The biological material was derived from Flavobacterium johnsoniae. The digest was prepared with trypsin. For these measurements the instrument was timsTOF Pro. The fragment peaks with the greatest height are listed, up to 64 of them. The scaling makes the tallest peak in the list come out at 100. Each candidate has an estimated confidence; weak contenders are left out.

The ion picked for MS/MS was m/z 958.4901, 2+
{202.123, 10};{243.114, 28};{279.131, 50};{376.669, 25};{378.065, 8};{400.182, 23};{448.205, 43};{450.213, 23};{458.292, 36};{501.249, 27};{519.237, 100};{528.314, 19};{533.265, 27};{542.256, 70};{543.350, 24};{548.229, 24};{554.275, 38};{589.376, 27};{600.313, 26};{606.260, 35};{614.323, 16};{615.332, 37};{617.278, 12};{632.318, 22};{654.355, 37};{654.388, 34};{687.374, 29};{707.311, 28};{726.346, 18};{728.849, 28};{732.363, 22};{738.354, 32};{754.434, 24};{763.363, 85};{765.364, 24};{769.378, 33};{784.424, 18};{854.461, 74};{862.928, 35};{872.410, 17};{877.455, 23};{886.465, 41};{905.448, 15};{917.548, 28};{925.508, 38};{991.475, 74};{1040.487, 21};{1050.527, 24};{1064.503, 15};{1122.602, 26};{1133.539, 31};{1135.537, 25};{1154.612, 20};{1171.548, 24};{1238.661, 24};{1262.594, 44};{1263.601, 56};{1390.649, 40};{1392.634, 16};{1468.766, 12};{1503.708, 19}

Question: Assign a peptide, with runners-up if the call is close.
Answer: VIAELQEAADLMLAADDK 99%

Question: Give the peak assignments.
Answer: 400.18 [internal QEAA], 448.21 [y4], 519.24 [y5], 614.32 [y6-H2O], 632.32 [y6], 654.39 [b6], 763.36 [y7], 854.46 [b8], 925.51 [b9], 991.48 [y9], 1133.54 [y11], 1262.59 [y12], 1263.60 [y12 isotope], 1390.65 [y13], 1468.77 [b14], 1503.71 [y14]

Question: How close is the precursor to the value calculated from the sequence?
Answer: The m/z should be 958.4877 in theory, so the error is +2.5 ppm.

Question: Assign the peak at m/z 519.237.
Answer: m/z 519.237 corresponds to y5, i.e. the last 5 residues (AADDK), charge 1+.

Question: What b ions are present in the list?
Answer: b6, b8, b9 and b14.